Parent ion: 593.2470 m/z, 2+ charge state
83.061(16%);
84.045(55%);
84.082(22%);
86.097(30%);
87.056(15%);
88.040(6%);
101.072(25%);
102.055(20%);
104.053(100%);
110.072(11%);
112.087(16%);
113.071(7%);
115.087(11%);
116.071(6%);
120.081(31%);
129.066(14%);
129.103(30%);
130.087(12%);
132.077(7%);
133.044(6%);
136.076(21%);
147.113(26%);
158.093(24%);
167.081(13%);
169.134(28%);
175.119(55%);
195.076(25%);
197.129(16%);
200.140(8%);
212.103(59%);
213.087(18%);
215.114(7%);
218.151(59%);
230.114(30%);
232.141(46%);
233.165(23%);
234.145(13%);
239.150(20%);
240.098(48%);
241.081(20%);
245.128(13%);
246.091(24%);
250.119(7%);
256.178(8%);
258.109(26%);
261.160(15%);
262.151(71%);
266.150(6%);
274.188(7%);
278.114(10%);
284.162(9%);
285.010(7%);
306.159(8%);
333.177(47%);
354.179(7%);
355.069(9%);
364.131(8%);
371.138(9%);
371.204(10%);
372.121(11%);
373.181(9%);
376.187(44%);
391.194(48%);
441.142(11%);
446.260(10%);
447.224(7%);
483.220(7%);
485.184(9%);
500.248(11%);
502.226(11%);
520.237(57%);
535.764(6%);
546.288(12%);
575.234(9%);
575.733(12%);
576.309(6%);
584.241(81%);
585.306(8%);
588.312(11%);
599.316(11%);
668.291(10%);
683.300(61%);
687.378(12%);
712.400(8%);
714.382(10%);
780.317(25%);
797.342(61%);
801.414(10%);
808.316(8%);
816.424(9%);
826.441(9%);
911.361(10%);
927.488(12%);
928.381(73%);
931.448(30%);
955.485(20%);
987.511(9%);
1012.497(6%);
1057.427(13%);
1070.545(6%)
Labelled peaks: 175.119: y1 +R, 262.151: y2 +S, 391.194: y3 +E, 520.237: y4 +E, 683.300: y5 +Y, 797.342: y6 +N, 928.381: y7 +M, 1057.427: y8 +E, 258.109: b2 +QE, 158.093: y1-NH3, 245.128: y2-NH3, 373.181: y3-H2O, 502.226: y4-H2O, 780.317: y6-NH3, 911.361: y7-NH3, 240.098: b2-H2O, 241.081: b2-NH3, 371.138: b3-H2O, 372.121: b3-NH3, 485.184: b4-H2O, 101.072: a1, 230.114: a2, 584.241: parent-H2O++, 246.091: internal MN, 250.119: internal NY-CO, 278.114: internal NY, 84.045: Imm-E-H2O, 87.056: Imm-N, 102.055: Imm-E, 104.053: Imm-M, 112.087: Imm-R-NH3, 136.076: Imm-Y
Suggested sequence: QEMNYEESR [high]
Modified residues: none
Chemical formula: C47H72N14O20S
Monoisotopic mass: 1184.4768 Da
Mass error: +2.2 ppm
Matched intensity: 51%
Cleavages seen: 8 of 8
Termini: one end was not made by the enzyme
Residues the ladder does not order: none

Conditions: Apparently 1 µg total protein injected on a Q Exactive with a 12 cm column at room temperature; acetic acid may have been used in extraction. The proteins had been digested by trypsin. Fragmentation was done with HCD.